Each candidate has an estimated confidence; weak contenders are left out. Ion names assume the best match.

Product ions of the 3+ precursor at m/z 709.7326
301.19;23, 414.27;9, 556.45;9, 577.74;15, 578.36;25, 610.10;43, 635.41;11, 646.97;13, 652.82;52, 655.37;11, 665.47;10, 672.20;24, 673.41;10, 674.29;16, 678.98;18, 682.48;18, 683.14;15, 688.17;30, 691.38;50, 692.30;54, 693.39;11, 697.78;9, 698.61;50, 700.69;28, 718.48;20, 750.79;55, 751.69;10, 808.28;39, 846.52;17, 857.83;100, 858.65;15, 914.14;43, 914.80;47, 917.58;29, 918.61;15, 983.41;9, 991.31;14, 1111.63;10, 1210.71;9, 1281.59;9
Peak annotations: y_6 718.48, y_7 +K 846.52, y_8 +A 917.58, y_14^2 750.79, y_15^2 +D 808.28, y_16^2 +V 857.83, y_17^2 +I 914.14, y_17^3 610.10, y_18^3 +E 652.82, b_3 +NGE 301.19, b_4 +I 414.27, b_9 983.41, b_11 +GA 1111.63, b_11^2 556.45, b_12 +V 1210.71, b_13 +A 1281.59, b_19^2 991.31, y_8 13C 918.61
Peptide: NGEIVDKQVGAVAKPVFVEK (99%)
PTMs: none | Formula: C96H159N25O29 | Calculated mass: 2126.1736 Da | Mass error: +1.1 ppm | Share of listed intensity explained: 51% | Bond coverage: 11 of 19 | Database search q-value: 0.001 | Source protein: Thioredoxin (BT_2229, Q8A5L0) | Organism: Bacteroides thetaiotaomicron | Precursor neutral mass: 2126.176 Da | Order not fixed by the main ion series: N1-G2, K7-V9, G10-A11, P15-E19

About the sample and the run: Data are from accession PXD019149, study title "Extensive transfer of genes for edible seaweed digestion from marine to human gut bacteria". Organism(s): Bacteroides thetaiotaomicron. Experimental condition: strain: 3731. The proteins were cleaved with trypsin. Mass spectrometer used: LTQ Orbitrap Classic. Low-resolution MS/MS; allow 0.5 m/z on fragment masses.